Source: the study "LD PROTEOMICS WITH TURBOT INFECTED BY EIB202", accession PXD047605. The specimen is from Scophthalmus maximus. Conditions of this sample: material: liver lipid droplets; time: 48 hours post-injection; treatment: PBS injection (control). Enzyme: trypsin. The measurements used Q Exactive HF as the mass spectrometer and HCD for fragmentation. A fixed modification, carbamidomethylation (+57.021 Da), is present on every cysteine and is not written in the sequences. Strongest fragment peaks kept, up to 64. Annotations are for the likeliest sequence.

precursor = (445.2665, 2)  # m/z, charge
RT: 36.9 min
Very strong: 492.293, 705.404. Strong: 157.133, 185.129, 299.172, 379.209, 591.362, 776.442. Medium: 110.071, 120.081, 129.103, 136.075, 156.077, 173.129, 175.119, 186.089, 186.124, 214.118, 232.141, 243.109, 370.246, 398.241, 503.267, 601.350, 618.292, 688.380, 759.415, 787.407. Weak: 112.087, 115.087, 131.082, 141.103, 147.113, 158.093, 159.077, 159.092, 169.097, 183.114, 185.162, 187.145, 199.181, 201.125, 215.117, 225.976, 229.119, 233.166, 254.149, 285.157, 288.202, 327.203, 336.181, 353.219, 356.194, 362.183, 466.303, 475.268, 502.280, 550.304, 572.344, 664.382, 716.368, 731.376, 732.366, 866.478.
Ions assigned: 112.087 = immonium R-NH3, 120.081 = immonium F, 157.133 = a2, 158.093 = y1-NH3, 175.119 = y1, 185.129 = b2, 186.089 = internal AN, 186.124 = internal NV-CO, 214.118 = internal NV, 232.141 = y2, 285.157 = internal ANV, 299.172 = b3, 327.203 = internal NVL, 362.183 = y3-NH3, 370.246 = a4, 379.209 = y3, 398.241 = b4, 475.268 = y4-NH3, 492.293 = y4, 591.362 = y5, 688.380 = y6-NH3, 705.404 = y6, 759.415 = y7-NH3, 776.442 = y7
ID: LANVLFGR
Probability correct: 0.99
Modified residues: none | Monoisotopic mass: 888.5181 Da | Bonds covered: 7 of 7 | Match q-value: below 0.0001 | Observed mass: 888.518 Da | Order not shown by the fragments: none